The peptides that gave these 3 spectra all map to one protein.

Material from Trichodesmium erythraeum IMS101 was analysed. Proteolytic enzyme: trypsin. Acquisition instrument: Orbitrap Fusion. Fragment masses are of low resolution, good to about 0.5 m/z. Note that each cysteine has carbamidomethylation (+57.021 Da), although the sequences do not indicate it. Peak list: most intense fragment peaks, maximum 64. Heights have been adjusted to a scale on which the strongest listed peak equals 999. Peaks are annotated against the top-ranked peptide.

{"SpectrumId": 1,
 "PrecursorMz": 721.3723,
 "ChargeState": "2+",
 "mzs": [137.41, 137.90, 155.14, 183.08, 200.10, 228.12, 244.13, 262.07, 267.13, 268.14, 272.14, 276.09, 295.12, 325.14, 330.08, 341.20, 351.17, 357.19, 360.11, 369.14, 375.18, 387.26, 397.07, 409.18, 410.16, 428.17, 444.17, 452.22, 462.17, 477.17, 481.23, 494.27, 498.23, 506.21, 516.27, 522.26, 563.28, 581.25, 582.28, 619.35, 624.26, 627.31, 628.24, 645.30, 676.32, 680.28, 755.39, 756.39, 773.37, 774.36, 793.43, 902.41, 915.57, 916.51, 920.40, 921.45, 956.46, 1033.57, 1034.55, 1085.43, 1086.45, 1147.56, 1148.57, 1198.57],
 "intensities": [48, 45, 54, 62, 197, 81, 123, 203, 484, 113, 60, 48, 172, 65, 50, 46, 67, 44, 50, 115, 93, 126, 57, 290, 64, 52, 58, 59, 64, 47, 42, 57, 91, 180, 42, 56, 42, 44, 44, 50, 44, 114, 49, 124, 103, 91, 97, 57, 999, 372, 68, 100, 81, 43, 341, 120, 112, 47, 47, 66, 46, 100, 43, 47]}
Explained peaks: 267.13 a(2); 276.09 y(2); 295.12 b(2); 387.26 y(7)++; 409.18 b(3); 410.16 b(3) M+1; 494.27 a(4); 506.21 y(4); 522.26 b(4); 619.35 y(5); 676.32 y(6); 755.39 y(7)-H2O; 773.37 y(7); 774.36 y(7) M+1; 902.41 y(8)-H2O; 920.40 y(8); 921.45 y(8) M+1; 1033.57 y(9); 1147.56 y(10)
Match: FFNIFPGLTEEK
How sure: confident

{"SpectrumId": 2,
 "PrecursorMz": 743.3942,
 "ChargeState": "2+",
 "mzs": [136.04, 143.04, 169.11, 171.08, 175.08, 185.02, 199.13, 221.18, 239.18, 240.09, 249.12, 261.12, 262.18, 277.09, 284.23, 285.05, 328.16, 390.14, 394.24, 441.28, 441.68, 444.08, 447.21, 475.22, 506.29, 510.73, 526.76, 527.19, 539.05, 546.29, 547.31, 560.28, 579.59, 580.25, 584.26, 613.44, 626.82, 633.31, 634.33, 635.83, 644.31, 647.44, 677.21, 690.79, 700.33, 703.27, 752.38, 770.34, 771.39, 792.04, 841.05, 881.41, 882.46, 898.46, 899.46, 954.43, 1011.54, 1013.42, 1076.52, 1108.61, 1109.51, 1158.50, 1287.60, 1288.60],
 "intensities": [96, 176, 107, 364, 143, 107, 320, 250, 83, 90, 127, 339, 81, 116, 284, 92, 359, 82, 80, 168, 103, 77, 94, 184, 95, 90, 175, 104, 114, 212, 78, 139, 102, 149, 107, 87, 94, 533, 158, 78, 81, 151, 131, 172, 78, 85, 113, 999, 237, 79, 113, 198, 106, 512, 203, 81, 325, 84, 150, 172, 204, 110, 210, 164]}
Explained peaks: 171.08 a(2); 175.08 y(1); 199.13 b(2); 328.16 b(3); 441.28 y(4)-H2O; 447.21 a(4); 475.22 b(4); 506.29 y(9)++; 546.29 y(5); 547.31 y(5) M+1; 560.28 a(5); 633.31 y(6); 634.33 y(6) M+1; 644.31 y(11)++; 752.38 y(7)-H2O; 770.34 y(7); 771.39 y(7) M+1; 881.41 y(8)-NH3; 882.46 y(8)-NH3 M+1; 898.46 y(8); 899.46 y(8) M+1; 1011.54 y(9); 1108.61 b(10)-H2O; 1109.51 b(10)-NH3; 1158.50 y(10); 1287.60 y(11); 1288.60 y(11) M+1
Match: VVEFLQHSSVNAR
How sure: confident

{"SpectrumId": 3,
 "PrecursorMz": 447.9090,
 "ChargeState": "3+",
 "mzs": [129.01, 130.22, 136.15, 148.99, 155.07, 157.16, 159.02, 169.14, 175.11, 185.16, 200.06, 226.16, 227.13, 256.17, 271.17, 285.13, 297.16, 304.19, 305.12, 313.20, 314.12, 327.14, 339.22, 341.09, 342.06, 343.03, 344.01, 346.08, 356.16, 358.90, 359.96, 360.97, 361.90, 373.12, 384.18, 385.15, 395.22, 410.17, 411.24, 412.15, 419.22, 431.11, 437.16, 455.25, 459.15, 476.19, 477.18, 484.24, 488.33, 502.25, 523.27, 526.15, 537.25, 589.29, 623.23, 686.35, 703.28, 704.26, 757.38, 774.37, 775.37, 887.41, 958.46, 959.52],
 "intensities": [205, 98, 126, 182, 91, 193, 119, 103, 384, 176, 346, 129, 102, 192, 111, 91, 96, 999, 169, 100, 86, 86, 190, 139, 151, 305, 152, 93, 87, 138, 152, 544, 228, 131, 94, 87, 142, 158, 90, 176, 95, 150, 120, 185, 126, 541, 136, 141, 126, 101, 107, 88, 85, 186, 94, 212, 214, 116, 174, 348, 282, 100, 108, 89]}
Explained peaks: 129.01 b(2); 175.11 y(1); 200.06 b(3); 271.17 b(4); 285.13 b(7)++; 304.19 y(2); 384.18 b(5); 419.22 y(3); 455.25 b(6); 459.15 y(4)-NH3; 476.19 y(4); 477.18 y(4) M+1; 589.29 y(5); 703.28 y(6); 704.26 y(6) M+1; 757.38 y(7)-NH3; 774.37 y(7); 887.41 y(8); 958.46 y(9)
Match: GAAALALANLGDER
How sure: confident

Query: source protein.
PBS lyase HEAT-like repeat (Tery_0990, Q117F4).

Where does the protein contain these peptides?
FFNIFPGLTEEK (5-16), VVEFLQHSSVNAR (184-196), GAAALALANLGDER (359-372).

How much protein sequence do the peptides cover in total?
Together they cover 39 out of 425 residues (9%).